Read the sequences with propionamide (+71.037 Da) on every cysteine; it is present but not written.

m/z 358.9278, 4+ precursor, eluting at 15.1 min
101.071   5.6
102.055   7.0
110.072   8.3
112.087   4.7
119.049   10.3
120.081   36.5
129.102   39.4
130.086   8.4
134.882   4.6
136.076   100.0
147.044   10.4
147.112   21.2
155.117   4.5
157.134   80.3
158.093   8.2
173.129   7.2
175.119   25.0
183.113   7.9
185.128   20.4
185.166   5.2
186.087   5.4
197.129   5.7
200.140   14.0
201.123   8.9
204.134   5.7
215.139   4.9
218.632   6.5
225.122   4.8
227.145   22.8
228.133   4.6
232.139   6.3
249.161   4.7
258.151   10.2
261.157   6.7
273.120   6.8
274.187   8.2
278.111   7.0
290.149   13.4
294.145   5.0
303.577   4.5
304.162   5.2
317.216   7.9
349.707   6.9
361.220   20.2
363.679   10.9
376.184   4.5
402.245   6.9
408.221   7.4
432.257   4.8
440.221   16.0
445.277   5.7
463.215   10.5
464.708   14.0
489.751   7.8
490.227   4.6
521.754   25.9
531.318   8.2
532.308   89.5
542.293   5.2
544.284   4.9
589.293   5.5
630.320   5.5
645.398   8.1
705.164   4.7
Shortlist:
  YNLYGKDM(+15.99)KER	0.99
Chemical formula: C62H97N17O20S; Bonds covered: 7 of 10; Observed mass: 1431.682 Da
Matched peaks: 136.076: imm Y | 521.754: y8++ | 175.119: y1 | 440.221: y7++ | 290.149: y4++ | 258.151: y4-CH4SO++ | 158.093: y1-NH3 | 489.751: y8-CH4SO++ | 408.221: y7-CH4SO++ | 102.055: imm E | 278.111: b2 | 630.320: y5-CH4SO | 304.162: y2 | 432.257: y3 | 112.087: imm R-NH3

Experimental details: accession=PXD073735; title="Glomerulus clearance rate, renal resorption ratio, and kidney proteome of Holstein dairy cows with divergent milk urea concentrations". The origin of the sample is Bos taurus. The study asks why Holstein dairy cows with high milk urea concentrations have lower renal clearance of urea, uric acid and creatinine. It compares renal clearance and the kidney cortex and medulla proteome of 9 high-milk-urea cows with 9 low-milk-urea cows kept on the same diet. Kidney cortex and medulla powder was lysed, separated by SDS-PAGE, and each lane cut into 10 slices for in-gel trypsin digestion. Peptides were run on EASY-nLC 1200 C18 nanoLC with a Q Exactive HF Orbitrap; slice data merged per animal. Experimental condition: strain: German Holstein; material: kidney cortex and medulla; medium: total mixed ration, 15% crude protein. Protease for the digest: trypsin. MS used: Q Exactive HF.